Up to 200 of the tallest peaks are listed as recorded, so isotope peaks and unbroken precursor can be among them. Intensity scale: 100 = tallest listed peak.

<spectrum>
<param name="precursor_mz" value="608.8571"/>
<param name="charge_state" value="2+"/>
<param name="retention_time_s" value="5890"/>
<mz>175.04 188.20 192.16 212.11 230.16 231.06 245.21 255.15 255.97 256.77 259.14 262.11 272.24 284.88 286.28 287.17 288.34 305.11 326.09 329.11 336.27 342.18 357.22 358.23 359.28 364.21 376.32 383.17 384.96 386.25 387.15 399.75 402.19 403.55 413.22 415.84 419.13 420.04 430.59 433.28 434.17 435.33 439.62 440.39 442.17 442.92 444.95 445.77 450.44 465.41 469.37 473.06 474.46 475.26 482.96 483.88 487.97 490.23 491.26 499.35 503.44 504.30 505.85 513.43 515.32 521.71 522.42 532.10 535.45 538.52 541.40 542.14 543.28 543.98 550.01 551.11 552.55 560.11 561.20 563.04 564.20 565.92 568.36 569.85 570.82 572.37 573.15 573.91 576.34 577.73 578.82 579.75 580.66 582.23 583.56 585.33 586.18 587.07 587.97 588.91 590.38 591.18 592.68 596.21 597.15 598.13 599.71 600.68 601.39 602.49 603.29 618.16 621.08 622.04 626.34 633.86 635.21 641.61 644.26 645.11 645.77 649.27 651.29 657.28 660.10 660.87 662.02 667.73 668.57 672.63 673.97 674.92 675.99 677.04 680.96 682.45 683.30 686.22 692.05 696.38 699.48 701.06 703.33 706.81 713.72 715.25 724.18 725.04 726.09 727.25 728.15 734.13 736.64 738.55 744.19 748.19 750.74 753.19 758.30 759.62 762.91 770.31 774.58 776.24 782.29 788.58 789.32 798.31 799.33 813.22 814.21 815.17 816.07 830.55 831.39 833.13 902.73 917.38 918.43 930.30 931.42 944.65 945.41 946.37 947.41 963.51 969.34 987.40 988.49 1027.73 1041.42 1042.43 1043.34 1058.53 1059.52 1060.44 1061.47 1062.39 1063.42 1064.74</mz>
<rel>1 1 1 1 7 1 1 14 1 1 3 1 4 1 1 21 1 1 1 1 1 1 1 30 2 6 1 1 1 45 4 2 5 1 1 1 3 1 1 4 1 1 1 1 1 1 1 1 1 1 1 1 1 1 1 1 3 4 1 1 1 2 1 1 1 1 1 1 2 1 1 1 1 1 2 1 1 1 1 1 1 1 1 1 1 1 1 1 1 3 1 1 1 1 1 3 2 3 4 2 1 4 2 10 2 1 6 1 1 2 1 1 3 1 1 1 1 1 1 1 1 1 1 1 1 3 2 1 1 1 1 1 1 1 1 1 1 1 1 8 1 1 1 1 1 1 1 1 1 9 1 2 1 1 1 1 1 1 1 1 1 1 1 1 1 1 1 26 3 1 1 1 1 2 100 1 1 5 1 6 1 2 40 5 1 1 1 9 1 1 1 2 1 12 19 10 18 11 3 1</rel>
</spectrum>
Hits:
* [+229.1629]-GVPLMAFPR (near certain, 99%)
PTMs: a TMT 6/10/11-plex tag on the N-terminus | Molecular formula: C54[13C]4H94N13[15N]O12S | Theoretical neutral mass: 1215.7001 Da | Error: -0.4 ppm | Intensity explained: 60% | Bond coverage: 6 of 8 | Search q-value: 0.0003 | Taxon: Mus musculus | Neutral mass: 1215.700 Da
Matched peaks:
255.15 y2-NH3
259.14 a1
272.24 y2
287.17 b1
358.23 a2
386.25 b2
387.15 b2 M+1
402.19 y3-NH3
419.13 y3
420.04 y3 M+1
490.23 y4
491.26 y4 M+1
596.21 b4
597.15 b4 M+1
599.71 precursor-H2O++
621.08 y5
622.04 y5 M+1
727.25 b5
728.15 b5 M+1
798.31 b6
799.33 b6 M+1
831.39 y7
917.38 a7
930.30 y8
931.42 y8 M+1
945.41 b7
946.37 b7 M+1

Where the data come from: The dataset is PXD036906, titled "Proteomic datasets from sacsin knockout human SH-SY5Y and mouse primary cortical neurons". Biological source: Mus musculus. The digesting enzyme was trypsin. For these spectra the fragmentation method was CID. Fragment tolerance: 0.5 m/z.